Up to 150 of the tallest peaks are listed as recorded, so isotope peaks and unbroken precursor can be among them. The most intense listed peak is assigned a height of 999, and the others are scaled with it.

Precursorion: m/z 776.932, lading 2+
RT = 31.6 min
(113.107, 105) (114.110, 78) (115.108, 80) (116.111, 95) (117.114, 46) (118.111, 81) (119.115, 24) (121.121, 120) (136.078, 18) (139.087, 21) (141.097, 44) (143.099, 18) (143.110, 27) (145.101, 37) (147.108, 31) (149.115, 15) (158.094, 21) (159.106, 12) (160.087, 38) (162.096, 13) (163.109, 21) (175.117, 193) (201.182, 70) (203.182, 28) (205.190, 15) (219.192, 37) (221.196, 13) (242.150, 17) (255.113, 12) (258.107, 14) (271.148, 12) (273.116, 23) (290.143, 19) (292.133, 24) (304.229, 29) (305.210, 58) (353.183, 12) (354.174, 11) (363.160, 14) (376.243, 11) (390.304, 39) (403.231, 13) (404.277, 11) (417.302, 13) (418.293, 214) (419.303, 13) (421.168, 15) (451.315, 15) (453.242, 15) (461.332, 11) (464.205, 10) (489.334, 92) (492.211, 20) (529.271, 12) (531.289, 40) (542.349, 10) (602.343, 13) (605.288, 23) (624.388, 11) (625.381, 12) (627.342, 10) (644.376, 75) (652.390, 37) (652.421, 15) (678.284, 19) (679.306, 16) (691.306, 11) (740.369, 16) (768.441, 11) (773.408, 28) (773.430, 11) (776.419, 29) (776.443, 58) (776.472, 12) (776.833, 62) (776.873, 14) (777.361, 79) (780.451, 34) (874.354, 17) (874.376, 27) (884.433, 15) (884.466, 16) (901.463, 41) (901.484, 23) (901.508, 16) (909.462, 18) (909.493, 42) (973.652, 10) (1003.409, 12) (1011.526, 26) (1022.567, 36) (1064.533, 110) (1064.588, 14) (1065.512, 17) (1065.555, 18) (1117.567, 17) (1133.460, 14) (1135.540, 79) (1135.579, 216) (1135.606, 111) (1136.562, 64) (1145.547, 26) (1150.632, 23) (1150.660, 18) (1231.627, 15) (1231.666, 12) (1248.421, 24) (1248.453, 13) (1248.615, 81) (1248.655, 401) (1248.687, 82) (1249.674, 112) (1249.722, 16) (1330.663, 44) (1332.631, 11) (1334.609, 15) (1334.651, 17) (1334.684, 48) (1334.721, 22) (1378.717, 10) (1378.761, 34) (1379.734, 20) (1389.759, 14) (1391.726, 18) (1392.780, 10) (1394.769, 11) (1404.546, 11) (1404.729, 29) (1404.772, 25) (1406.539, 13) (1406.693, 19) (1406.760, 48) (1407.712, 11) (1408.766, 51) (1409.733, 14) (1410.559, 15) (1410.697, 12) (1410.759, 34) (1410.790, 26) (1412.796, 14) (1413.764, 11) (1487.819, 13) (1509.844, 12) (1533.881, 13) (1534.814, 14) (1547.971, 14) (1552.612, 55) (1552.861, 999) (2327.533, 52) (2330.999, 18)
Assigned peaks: y1 175.117; y2 290.143; y3 403.231; y4 531.289; y5 644.376; y6 773.408; y7 901.484; y8 1064.533; y9 1135.579; b1 418.293; b2 489.334; b3 652.390; b4 780.451; b5 909.493; b6 1022.567; b7 1150.632; b9 1378.761; y1-NH3 158.094; y2-NH3 273.116; y5-NH3 627.342; y7-NH3 884.433; y9-H2O 1117.567; a1 390.304; a2 461.332; a3 624.388; prec 1552.861; internal YQE 421.168; imm(Y) 136.078; whole tag 305.210; reporter ion 113.107; reporter ion 114.110; reporter ion 115.108; reporter ion 116.111; reporter ion 117.114; reporter ion 118.111; reporter ion 119.115; reporter ion 121.121
Best hit: (+304.21)-LAYQELQIDR
Conf.: 99%
Modified residues: an iTRAQ 8-plex tag on the N-terminus | Formula: C62[13C]7H113N18[15N]O21 | Calculated monoisotopic mass: 1551.8564 Da | Intensity explained: 49% | Protein's organism: Mus musculus

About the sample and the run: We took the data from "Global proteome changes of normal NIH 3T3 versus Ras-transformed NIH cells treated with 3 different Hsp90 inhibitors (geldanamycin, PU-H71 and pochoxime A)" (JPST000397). Sample species: Mus musculus. Experimental condition: material: cultured fibroblast cells; time: 24 h treatment; medium: DMEM with 10% fetal bovine serum; mixed in run: normal NIH-3T3 and Ras-transformed NIH-3T3 cells treated with vehicle (DMSO), geldanamycin, PU-H71 or pochoxime A. Protease for the digest: trypsin. The peptides were measured on TripleTOF 5600.